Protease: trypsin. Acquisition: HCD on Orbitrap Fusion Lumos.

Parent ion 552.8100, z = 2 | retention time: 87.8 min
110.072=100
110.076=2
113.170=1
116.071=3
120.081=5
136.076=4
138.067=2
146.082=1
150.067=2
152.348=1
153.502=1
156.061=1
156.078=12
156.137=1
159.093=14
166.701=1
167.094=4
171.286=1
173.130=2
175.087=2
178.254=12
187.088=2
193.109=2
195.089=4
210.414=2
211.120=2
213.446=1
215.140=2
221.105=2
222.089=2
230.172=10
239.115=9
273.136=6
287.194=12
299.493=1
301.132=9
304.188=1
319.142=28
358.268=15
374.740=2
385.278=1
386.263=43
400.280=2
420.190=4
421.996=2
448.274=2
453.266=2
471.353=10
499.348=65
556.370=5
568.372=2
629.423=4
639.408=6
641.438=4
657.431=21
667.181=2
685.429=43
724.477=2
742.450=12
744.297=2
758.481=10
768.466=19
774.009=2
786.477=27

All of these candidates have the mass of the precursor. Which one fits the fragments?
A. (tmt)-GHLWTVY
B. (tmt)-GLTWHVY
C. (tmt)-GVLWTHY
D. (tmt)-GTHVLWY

C, (tmt)-GVLWTHY.

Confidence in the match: highly likely, 85%
Ions assigned:
319.142	y2
420.190	y3
287.194	b1
386.263	b2
499.348	b3
685.429	b4
786.477	b5
301.132	y2-18
768.466	b5-18
453.266	b6-18(2+)
358.268	a2
471.353	a3
657.431	a4
758.481	a5
211.120	int(TH-28)
221.105	int(TH-18)
239.115	int(TH)
110.072	immonium H
136.076	immonium Y
159.093	immonium W
230.172	cleaved tag